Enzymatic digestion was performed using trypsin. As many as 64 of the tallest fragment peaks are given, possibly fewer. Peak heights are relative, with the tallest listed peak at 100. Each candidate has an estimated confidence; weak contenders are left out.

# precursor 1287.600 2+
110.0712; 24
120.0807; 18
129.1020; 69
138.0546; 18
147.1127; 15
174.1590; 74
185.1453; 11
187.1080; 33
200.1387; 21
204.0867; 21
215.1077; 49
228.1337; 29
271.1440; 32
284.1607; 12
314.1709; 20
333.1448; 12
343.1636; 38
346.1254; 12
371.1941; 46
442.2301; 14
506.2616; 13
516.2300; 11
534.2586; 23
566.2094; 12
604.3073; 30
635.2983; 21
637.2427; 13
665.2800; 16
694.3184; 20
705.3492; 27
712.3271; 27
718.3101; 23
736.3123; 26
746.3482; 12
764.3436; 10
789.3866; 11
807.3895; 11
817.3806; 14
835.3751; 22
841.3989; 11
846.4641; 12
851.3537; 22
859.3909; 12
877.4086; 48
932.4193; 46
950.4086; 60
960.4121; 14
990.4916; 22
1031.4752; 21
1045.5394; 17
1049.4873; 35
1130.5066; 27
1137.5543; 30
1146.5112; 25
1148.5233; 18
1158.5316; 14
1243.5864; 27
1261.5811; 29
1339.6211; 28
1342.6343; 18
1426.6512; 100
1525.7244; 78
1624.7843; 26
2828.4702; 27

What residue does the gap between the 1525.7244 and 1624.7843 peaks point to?
It works out to 99.0599, which fits valine (V) (residue mass 99.0684).

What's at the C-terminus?
It is phenylalanine (F).

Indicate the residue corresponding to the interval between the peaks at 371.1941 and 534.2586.
The spacing comes out at 163.0645. That corresponds to tyrosine (Y), residue mass 163.0633.

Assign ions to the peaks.
y5 at 604.3073, y6 +T at 705.3492, y8 +GD at 877.4086, y9 +L at 990.4916, y10 +F at 1137.5543, y12 +SD at 1339.6211, y13 +S at 1426.6512, y14 +V at 1525.7244, y15 +V at 1624.7843, b3 +DVV at 314.1709, b4 +G at 371.1941, b5 +Y at 534.2586, b6 +T at 635.2983, b7 +E at 764.3436, b9 +DA at 950.4086, b10 +V at 1049.4873, b22++ at 1148.5233, y8-H2O at 859.3909, b7-H2O at 746.3482, b10-H2O at 1031.4752, a2 at 187.1080, a5 at 506.2616, int TED at 346.1254, imm H at 110.0712, imm F at 120.0807

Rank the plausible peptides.
DVVGYTEDAVVSSDFLGDTHSTIF, firm

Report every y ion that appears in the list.
y5, y6, y8, y9, y10, y12, y13, y14 and y15.

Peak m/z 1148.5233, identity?
Peak m/z 1148.5233 -> b22++: the first 22 residues (DVVGYTEDAVVSSDFLGDTHST), charge 2+.

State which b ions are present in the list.
b3, b4, b5, b6, b7, b9, b10 and b22.

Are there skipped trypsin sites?
There are none.